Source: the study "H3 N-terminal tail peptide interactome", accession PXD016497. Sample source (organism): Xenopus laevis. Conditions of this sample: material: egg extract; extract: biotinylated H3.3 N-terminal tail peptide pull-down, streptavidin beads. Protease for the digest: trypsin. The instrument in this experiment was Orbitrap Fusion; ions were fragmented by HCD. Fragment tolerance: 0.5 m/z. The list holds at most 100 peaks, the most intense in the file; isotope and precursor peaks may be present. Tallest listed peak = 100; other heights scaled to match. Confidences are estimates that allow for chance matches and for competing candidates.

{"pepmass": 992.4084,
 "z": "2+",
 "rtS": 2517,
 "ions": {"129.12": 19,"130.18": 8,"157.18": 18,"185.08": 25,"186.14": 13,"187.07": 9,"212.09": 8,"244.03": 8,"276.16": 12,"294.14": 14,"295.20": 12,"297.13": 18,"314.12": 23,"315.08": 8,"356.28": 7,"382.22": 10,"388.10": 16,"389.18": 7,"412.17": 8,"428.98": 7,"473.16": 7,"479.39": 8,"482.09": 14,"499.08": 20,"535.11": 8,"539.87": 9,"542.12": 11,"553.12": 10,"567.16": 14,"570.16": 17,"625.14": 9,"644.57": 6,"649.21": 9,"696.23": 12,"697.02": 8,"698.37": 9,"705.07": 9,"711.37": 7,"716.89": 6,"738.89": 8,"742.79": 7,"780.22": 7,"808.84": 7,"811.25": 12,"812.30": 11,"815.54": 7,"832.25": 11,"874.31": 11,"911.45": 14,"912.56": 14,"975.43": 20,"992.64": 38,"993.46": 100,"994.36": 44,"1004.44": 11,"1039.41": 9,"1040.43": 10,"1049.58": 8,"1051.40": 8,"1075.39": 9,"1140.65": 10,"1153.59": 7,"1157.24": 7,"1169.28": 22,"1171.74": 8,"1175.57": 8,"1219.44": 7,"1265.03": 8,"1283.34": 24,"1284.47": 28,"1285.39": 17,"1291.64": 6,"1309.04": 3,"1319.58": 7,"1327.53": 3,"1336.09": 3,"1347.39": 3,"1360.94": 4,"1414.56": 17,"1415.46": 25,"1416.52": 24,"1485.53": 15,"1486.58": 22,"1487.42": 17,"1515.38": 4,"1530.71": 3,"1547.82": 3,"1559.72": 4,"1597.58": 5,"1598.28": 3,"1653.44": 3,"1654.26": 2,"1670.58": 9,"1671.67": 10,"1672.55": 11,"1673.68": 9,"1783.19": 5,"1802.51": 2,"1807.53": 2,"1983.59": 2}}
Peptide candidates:
* SPEGQAMDEEVDESGEFK, probability 0.99
Monoisotopic mass: 1982.8051 Da; Error: -1.5 ppm; Intensity explained: 24%; Bonds covered: 10 of 17; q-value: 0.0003; Source protein: LOC100037176 protein (LOC100037176, A2VD69); Protein positions: 151-168; Protein's organism: Xenopus laevis; Precursor neutral mass: 1982.802 Da; Order not shown by the fragments: S1-P2, G4-Q5, D8-E9, E10-V11, S14-E16, F17-K18
Peak annotations: y1-H2O 129.12, a2 157.18, b2 185.08, y2-H2O 276.16, y2 294.14, b3 314.12, b5-NH3 482.09, b5 499.08, y5 567.16, b6 570.16, y6 696.23, y7 811.25, y9 1039.41, y11 1283.34, y12 1414.56, y13 1485.53, y15 1670.58, y15 isotope 1671.67